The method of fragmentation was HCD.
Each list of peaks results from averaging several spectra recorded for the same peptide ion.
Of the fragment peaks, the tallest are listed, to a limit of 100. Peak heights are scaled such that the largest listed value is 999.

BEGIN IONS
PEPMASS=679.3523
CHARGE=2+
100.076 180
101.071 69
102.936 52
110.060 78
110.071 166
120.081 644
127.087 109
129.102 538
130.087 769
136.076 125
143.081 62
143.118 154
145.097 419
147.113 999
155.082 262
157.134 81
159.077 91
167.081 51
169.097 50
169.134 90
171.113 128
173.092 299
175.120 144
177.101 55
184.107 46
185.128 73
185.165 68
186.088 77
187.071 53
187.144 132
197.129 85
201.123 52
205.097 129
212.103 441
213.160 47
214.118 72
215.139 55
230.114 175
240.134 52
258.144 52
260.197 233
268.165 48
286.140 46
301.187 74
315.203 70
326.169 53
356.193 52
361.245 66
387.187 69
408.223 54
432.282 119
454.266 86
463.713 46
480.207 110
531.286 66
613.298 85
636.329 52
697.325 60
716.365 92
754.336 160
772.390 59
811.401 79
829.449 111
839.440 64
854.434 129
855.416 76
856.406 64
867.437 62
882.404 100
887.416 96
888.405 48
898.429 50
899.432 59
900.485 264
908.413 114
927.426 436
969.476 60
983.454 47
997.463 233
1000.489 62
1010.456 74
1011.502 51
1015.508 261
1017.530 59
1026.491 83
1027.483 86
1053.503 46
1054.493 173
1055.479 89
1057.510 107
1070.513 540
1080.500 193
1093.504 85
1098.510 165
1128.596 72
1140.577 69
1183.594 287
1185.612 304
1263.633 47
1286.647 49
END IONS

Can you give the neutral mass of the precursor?
1356.690 Da, calculated as (m/z − 1.00728) × 2.

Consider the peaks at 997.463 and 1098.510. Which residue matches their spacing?
Observed 101.047, residue mass 101.048, matched to threonine (T).

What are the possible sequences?
#1 ATGLDALFDATIK, carrying a sodium ion in place of a proton (+21.982 Da) at an undetermined site (prob. 0.99)

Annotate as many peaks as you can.
120.081: imm F, 129.102: y1-H2O, 130.087: y1-NH3, 143.118: internal-GL-CO, 145.097: a2, 147.113: y1, 155.082: b2-H2O, 157.134: internal-AL-CO, 159.077: internal-TG, 171.113: internal-GL, 173.092: b2, 185.128: internal-AL, 187.071: internal-DA, 187.144: internal-TI-CO, 197.129: internal-TI-H2O, 212.103: b3-H2O, 215.139: internal-TI, 230.114: b3, 260.197: y2, 286.140: internal-GLD, 361.245: y3, 387.187: internal-TGLD, 432.282: y4, 716.365: y6, 829.449: y7, 900.485: y8, 908.413: b9-H2O, 969.476: a10, 997.463: b10, 1015.508: y9, 1070.513: a11, 1080.500: b11-H2O, 1098.510: b11, 1128.596: y10, 1185.612: y11